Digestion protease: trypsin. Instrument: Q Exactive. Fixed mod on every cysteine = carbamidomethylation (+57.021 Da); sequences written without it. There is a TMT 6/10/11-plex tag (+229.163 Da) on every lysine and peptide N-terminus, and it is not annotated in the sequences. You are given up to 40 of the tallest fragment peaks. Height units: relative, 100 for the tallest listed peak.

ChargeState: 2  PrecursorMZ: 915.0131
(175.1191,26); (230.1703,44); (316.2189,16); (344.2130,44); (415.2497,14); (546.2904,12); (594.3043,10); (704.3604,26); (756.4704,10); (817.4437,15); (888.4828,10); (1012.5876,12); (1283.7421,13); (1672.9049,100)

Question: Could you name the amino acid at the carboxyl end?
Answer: Arginine (R).

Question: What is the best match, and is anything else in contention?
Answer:
- NAMSALAANNLLAGLR, very strong, 99%

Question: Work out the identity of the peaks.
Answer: 175.1191 -> y1, 230.1703 -> intact tag, 316.2189 -> a1, 344.2130 -> b1, 415.2497 -> b2, 546.2904 -> b3, 704.3604 -> b5, 756.4704 -> y7, 817.4437 -> b6, 888.4828 -> b7, 1012.5876 -> y10, 1283.7421 -> y13